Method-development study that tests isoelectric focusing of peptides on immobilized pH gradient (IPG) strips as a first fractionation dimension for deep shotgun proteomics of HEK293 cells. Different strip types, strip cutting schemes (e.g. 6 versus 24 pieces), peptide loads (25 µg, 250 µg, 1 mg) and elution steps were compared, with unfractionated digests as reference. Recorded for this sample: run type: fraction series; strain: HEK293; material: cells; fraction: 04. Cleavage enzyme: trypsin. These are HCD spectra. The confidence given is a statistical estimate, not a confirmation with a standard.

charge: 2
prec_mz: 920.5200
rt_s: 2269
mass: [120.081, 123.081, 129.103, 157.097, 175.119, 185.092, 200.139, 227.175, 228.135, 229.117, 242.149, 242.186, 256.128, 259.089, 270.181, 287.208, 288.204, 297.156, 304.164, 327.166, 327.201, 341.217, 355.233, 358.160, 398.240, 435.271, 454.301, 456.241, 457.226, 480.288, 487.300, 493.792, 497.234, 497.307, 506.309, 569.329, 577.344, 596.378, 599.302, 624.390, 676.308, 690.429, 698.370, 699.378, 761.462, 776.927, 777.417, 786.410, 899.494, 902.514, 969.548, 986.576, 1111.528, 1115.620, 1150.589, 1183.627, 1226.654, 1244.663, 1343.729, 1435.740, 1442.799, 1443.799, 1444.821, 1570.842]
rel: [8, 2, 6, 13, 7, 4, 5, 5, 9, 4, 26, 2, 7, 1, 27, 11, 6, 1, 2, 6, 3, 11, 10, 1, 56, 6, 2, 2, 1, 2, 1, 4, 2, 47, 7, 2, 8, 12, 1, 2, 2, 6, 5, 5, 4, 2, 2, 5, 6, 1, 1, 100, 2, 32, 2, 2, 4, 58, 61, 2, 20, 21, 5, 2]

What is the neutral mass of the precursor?
With 1.00728 as the proton mass, (m/z − 1.00728) × 2 = 1839.025 Da.

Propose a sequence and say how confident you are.
1. (+43.01)-LLQVVEEPQALAAFLR (confidence 99%)

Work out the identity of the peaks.
120.081: imm. F, 129.103: a1, 157.097: b1, 175.119: y1, 200.139: int. QV-28, 228.135: int. QV, 229.117: int. VE, 242.149: int. LQ, 242.186: a2, 270.181: b2, 288.204: y2, 297.156: int. PQA, 327.201: int. QVV, 341.217: int. LQV, 358.160: int. VEE, 398.240: b3, 435.271: y3, 456.241: int. QVVE, 457.226: int. VVEE, 493.792: y9^2, 497.307: b4, 506.309: y4, 577.344: y5, 596.378: b5, 690.429: y6, 761.462: y7, 776.927: y14-18^2, 777.417: y14-17^2, 969.548: y9-17, 986.576: y9, 1115.620: y10, 1226.654: y11-18, 1244.663: y11, 1343.729: y12, 1442.799: y13, 1443.799: y13 13C

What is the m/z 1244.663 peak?
The annotation at m/z 1244.663 is y11, which stands for the last 11 residues (EEPQALAAFLR), charge 1+.

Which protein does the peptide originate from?
Glutamate-rich WD repeat-containing protein 1 (GRWD1, Q9BQ67), residues 183 to 198.

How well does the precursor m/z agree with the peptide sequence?
Theoretical m/z = 920.5200, thus error = 0.0 ppm.

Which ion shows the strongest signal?
Ion y9 is the peak at m/z 986.576: the last 9 residues (PQALAAFLR), charge 1+.